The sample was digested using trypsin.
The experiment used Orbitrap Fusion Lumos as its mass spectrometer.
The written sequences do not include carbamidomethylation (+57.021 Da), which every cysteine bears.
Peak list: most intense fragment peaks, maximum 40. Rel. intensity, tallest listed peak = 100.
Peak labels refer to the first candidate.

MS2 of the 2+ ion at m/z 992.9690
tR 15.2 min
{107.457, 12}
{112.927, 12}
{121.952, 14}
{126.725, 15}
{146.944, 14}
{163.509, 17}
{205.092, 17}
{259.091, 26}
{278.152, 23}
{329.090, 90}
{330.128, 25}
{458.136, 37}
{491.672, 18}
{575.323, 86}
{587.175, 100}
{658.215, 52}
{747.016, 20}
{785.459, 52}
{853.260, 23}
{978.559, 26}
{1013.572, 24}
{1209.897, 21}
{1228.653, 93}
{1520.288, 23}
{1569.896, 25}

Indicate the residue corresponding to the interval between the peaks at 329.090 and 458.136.
Observed 129.046, residue mass 129.043, matched to glutamate (E).

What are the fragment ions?
587.175 b5+, 1228.653 y11+, 329.090 b3+, 575.323 y5+, 658.215 b6+, 785.459 y7+, 458.136 b4+, 259.091 int EE, 330.128 int EEA, 1013.572 y9+, 278.152 y2+

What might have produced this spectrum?
(pyro)-QGCEEAVSQVEPLPSLMK (prob. 99%)

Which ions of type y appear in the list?
y2, y5, y7, y9 and y11.